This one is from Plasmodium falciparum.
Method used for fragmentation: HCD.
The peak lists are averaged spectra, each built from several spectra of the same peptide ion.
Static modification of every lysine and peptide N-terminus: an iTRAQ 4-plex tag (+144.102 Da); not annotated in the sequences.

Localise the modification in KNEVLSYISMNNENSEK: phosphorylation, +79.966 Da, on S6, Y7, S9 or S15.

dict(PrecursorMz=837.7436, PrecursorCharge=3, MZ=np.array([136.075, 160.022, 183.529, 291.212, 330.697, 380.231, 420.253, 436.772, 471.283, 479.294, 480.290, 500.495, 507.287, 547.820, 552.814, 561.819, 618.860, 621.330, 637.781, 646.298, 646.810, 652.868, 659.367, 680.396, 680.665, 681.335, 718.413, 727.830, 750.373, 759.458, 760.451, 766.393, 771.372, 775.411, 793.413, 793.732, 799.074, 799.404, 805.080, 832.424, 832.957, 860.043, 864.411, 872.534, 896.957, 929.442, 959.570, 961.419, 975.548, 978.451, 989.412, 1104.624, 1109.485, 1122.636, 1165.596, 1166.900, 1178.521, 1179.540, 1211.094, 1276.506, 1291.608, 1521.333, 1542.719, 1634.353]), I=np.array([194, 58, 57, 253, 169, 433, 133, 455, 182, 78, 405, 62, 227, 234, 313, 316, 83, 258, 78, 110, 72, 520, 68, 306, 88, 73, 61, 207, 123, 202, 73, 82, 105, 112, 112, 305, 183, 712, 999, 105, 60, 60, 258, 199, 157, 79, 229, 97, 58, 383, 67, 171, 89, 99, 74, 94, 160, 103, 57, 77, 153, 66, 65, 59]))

Ion evidence (b7^2 at 561.819, b7 at 1122.636 and y9 at 1276.506) fits S9, not Y7. Take b6^2 at 480.290, b7^2 at 561.819 and b6 at 959.570: this evidence fits S9 and not S6. Fits S9, not S15: y4 at 621.330, y6 at 864.411 and y7 at 978.451. The modified site is S9, giving KNEVLSYIS(ph)MNNENSEK.

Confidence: confident
Fragment ions: 805.080 precursor-98^3 | 652.868 b9-98^2 | 436.772 b5^2 | 380.231 b4^2 | 480.290 b6^2 | 978.451 y7 | 561.819 b7^2 | 552.814 b7-18^2 | 621.330 y4 | 864.411 y6 | 291.212 y1 | 959.570 b6 | 507.287 y3 | 727.830 y11-98^2 | 759.458 b4 | 872.534 b5 | 136.075 imm(Y) | 471.283 b6-18^2 | 1104.624 b7-18 | 330.697 b3^2 | 1178.521 y9-98 | 896.957 b13-98^2 | 1291.608 y10-98 | 420.253 y2 | 750.373 y5 | 775.411 b11-98^2 | 646.298 y10-98^2 | 832.424 b12-98^2 | 1179.540 y9-98 isotope | 1122.636 b7 | 961.419 y7-17 | 1109.485 y8 | 1276.506 y9 | 760.451 b4 isotope | 646.810 y10-98^2 isotope